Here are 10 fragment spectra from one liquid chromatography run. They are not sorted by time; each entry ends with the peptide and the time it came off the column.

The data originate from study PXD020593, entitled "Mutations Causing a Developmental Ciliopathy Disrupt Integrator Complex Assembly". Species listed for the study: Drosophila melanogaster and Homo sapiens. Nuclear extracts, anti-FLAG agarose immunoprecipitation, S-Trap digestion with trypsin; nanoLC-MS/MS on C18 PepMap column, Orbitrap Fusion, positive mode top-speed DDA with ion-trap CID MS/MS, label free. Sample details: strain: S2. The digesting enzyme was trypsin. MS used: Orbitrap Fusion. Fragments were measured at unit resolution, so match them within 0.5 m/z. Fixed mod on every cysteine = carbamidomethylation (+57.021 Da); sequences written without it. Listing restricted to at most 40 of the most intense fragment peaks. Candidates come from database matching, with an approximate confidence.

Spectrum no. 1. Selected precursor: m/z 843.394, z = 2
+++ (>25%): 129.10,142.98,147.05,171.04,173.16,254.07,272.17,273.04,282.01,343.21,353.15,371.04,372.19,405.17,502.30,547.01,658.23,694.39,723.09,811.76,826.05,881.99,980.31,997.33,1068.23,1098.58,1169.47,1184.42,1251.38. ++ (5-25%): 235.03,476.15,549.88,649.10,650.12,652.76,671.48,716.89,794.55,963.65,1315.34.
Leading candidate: AVTVMSTNTSM[Oxidation]AASGNK
Confidence: almost certain
Fragment ions: 147.05 is y1 | 405.17 is y4 | 476.15 is y5 | 547.01 is y6 | 694.39 is y7 | 881.99 is y9 | 1184.42 is y12 | 1315.34 is y13 | 658.23 is y13++ | 171.04 is b2 | 272.17 is b3 | 371.04 is b4 | 502.30 is b5 | 129.10 is y1-H2O | 254.07 is b3-H2O | 353.15 is b4-H2O | 142.98 is a2 | 343.21 is a4
Recorded at 13.1 min

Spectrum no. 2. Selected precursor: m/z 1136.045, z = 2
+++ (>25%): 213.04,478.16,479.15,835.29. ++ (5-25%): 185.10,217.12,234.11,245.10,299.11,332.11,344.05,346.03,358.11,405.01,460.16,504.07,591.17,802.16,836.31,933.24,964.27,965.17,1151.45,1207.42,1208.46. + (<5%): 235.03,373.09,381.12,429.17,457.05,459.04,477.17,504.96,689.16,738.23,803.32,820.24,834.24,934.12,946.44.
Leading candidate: VLMICGQMMGWEPFLPFSK
Confidence: almost certain
Fragment ions: 234.11 is y2 | 381.12 is y3 | 478.16 is y4 | 591.17 is y5 | 738.23 is y6 | 835.29 is y7 | 964.27 is y8 | 1207.42 is y10 | 213.04 is b2 | 344.05 is b3 | 457.05 is b4 | 802.16 is b7 | 933.24 is b8 | 460.16 is y4-H2O | 946.44 is y8-H2O | 185.10 is a2 | 429.17 is a4 | 479.15 is y4 iso1 | 836.31 is y7 iso1 | 934.12 is b8 iso1 | 965.17 is y8 iso1
Recorded at 38.8 min

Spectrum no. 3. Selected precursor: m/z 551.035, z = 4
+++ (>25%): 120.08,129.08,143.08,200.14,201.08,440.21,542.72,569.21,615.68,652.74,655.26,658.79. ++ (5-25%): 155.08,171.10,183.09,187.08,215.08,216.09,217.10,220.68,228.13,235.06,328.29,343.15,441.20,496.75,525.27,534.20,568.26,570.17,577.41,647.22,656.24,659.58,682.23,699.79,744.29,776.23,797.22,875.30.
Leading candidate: NIEDELSRFEAEISKPPAR
Confidence: almost certain
Fragment ions: 343.15 is y3 | 440.21 is y4 | 220.68 is y4++ | 568.26 is y5 | 655.26 is y6 | 328.29 is y6++ | 744.29 is y13++ | 496.75 is y13+++ | 577.41 is y15+++ | 615.68 is y16+++ | 658.79 is y17+++ | 228.13 is b2 | 200.14 is a2 | 652.74 is b11++ or b17+++ | 120.08 is F immonium | 441.20 is y4 iso1 | 656.24 is y6 iso1
Recorded at 28.3 min

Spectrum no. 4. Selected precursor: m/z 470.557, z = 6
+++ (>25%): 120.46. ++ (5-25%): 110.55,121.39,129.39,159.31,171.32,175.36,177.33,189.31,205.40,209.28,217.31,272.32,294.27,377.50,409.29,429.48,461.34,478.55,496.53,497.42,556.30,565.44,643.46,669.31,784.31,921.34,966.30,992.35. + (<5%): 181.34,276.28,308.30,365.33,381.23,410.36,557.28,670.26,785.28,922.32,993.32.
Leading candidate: TDWGHLLEDDFGFGVHAHDLFHPR
Confidence: almost certain
Fragment ions: 175.36 is y1 | 272.32 is y2 | 409.29 is y3 | 205.40 is y3++ | 556.30 is y4 | 669.31 is y5 | 784.31 is y6 | 921.34 is y7 | 461.34 is y7++ | 992.35 is y8 | 565.44 is y9++ | 643.46 is y11++ | 478.55 is y12+++ | 217.31 is b2 | 120.46 is F immonium | 159.31 is W immonium | 557.28 is y4 iso1 | 670.26 is y5 iso1 | 785.28 is y6 iso1 | 922.32 is y7 iso1 | 993.32 is y8 iso1
Recorded at 30.2 min

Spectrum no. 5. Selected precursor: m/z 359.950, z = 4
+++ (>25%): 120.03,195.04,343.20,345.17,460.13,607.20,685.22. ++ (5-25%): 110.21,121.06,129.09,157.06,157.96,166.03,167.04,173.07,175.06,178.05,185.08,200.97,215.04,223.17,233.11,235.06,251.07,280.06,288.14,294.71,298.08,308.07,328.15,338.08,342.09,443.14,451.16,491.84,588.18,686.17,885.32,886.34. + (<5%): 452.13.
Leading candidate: FGHLPSLPHIYR
Confidence: almost certain
Fragment ions: 175.06 is y1 | 338.08 is y2 | 451.16 is y3 | 588.18 is y4 | 294.71 is y4++ | 685.22 is y5 | 343.20 is y5++ | 885.32 is y7 | 443.14 is y7++ | 491.84 is y8++ | 328.15 is y8+++ | 342.09 is b3 | 157.06 is y1-H2O | 120.03 is F immonium | 452.13 is y3 iso1 | 686.17 is y5 iso1 | 886.34 is y7 iso1
Recorded at 20.5 min

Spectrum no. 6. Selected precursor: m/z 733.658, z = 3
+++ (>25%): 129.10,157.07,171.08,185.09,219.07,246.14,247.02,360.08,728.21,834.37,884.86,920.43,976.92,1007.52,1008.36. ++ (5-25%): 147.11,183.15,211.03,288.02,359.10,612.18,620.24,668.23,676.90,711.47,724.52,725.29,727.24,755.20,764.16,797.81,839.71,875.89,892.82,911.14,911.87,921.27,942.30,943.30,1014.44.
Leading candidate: DMLATSASDVEHSQDHNDVK
Confidence: almost certain
Fragment ions: 147.11 is y1 | 246.14 is y2 | 612.18 is y5 | 727.24 is y6 | 942.30 is y8 | 755.20 is y13++ | 834.37 is y15++ | 884.86 is y16++ | 920.43 is y17++ | 976.92 is y18++ | 247.02 is b2 | 360.08 is b3 | 129.10 is y1-H2O | 875.89 is y16-H2O++ | 620.24 is b12-H2O++ | 219.07 is a2
Recorded at 15.8 min

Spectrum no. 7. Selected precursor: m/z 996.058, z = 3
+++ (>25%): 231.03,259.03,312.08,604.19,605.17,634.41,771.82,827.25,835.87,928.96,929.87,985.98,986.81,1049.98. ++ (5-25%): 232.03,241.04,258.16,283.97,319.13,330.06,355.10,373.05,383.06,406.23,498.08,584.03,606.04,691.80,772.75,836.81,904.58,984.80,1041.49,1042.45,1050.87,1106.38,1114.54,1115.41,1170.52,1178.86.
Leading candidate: EEAADDQEQNWQCDTCCNKPTSSGR
Confidence: almost certain
Fragment ions: 319.13 is y3 | 406.23 is y4 | 604.19 is y6 | 584.03 is y10++ | 634.41 is y11++ | 691.80 is y12++ | 771.82 is y13++ | 835.87 is y14++ | 928.96 is y15++ | 985.98 is y16++ | 1049.98 is y17++ | 1114.54 is y18++ | 1178.86 is y19++ | 259.03 is b2 | 330.06 is b3 | 241.04 is b2-H2O | 312.08 is b3-H2O | 383.06 is b4-H2O | 498.08 is b5-H2O | 231.03 is a2 | 373.05 is a4 | 605.17 is y6 iso1
Recorded at 13.3 min

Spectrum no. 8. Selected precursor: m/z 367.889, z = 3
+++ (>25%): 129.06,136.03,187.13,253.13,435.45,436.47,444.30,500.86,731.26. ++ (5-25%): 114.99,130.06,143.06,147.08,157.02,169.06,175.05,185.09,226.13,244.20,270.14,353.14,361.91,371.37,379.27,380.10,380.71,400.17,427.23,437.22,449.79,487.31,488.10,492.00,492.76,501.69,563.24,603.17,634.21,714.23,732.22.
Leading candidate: TIRPAYRPK
Confidence: almost certain
Fragment ions: 147.08 is y1 | 244.20 is y2 | 400.17 is y3 | 563.24 is y4 | 634.21 is y5 | 731.26 is y6 | 444.30 is y7++ | 500.86 is y8++ | 270.14 is b5++ | 129.06 is y1-H2O | 353.14 is b3-H2O | 187.13 is a2 | 361.91 is precursor-H2O+++ | 136.03 is Y immonium | 732.22 is y6 iso1
Recorded at 10.1 min

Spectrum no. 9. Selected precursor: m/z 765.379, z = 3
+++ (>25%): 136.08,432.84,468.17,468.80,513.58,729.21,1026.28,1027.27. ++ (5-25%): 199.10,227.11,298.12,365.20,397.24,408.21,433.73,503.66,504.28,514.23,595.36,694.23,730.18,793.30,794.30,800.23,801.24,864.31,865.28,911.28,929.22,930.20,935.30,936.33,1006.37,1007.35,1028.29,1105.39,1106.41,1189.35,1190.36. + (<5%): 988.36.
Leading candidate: TPPAAAAGGVAAAVYPEAPECARP
Confidence: almost certain
Fragment ions: 729.21 is y6 | 365.20 is y6++ | 800.23 is y7 | 929.22 is y8 | 1026.28 is y9 | 513.58 is y9++ | 1189.35 is y10 | 595.36 is y10++ | 199.10 is b2 | 694.23 is b9 | 793.30 is b10 | 397.24 is b10++ | 864.31 is b11 | 432.84 is b11++ | 935.30 is b12 | 468.17 is b12++ | 1006.37 is b13 | 503.66 is b13++ | 1105.39 is b14 | 911.28 is y8-H2O | 988.36 is b13-H2O | 136.08 is Y immonium | 730.18 is y6 iso1 | 794.30 is b10 iso1 | 801.24 is y7 iso1 | 865.28 is b11 iso1 | 930.20 is y8 iso1 | 936.33 is b12 iso1 | 1007.35 is b13 iso1 | 1027.27 is y9 iso1 | 1106.41 is b14 iso1 | 1190.36 is y10 iso1
Recorded at 23.2 min

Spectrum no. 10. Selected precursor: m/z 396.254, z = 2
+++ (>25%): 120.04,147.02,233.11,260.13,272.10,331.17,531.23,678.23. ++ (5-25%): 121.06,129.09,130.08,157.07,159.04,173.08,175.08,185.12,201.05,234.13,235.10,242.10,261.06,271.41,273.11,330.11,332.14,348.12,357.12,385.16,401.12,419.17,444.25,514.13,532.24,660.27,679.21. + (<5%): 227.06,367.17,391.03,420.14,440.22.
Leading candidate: LFSLALK
Confidence: almost certain
Fragment ions: 147.02 is y1 | 260.13 is y2 | 331.17 is y3 | 444.25 is y4 | 531.23 is y5 | 678.23 is y6 | 261.06 is b2 | 348.12 is b3 | 129.09 is y1-H2O | 242.10 is y2-H2O | 660.27 is y6-H2O | 330.11 is b3-H2O | 233.11 is a2 | 120.04 is F immonium | 679.21 is y6 iso1
Recorded at 23.6 min